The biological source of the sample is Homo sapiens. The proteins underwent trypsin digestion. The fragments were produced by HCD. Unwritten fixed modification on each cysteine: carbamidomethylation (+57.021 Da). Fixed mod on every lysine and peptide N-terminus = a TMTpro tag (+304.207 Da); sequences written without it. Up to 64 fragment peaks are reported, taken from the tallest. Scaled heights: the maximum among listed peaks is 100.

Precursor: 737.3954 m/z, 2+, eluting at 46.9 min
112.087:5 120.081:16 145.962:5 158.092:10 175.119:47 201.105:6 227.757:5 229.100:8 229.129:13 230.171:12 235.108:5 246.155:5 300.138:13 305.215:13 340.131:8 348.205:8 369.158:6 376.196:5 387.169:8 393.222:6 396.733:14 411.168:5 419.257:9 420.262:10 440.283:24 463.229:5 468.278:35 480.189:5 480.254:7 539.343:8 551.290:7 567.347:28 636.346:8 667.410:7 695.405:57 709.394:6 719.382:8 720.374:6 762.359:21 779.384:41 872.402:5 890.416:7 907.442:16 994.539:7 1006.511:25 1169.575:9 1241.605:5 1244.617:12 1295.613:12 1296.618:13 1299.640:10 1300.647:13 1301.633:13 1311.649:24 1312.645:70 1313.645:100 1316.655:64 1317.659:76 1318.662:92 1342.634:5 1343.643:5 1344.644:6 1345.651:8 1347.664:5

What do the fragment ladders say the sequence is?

Precursor neutral mass is 1472.776 Da (m/z 737.3954, charge state 2+).

The y ions, taken from the C-terminus, build up from water plus a proton (19.018):
y1 175.119: +156.101 = R
y2 246.155: +71.036 = A
y3 393.222: +147.067 = F
y4 480.254: +87.032 = S
y5 551.290: +71.036 = A
y7 779.384: +228.094 = a gap (could be D + L/I, or E + V, or M + P, or N + N, in either order)
y8 907.442: +128.058 = Q
y9 1006.511: +99.069 = V
Delta mass, final y ion to intact peptide (MH+): 467.27 = Y with the terminal +304.21

Here is the b series, read from the N-terminus and starting from a proton (1.007):
b1 468.278: +467.271 = Y with the terminal +304.21
b2 567.347: +99.069 = V
b3 695.405: +128.058 = Q
b? 994.539: +299.134 = residues left unassigned

The steps fix YVQ(228.094 Da)ASFAR, where a mass stands for residues that they leave open.

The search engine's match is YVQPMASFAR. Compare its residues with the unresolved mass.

- PM: calculated 228.093, observed 228.094
Its calculated mass is 1472.777 Da, and the precursor gives 1472.776.

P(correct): 99%
Peak assignments: 175.119 is y1 +R, 246.155 is y2 +A, 393.222 is y3 +F, 480.254 is y4 +S, 551.290 is y5 +A, 779.384 is y7 +PM, 907.442 is y8 +Q, 1006.511 is y9 +V, 468.278 is b1 +Y, 567.347 is b2 +V, 695.405 is b3 +Q, 994.539 is b6 +PMA, 158.092 is y1-NH3, 229.129 is y2-NH3, 376.196 is y3-NH3, 463.229 is y4-NH3, 762.359 is y7-NH3, 890.416 is y8-NH3, 440.283 is a1, 539.343 is a2, 667.410 is a3, 300.138 is internal PMA, 387.169 is internal PMAS, 112.087 is imm. R-NH3, 120.081 is imm. F, 305.215 is whole tag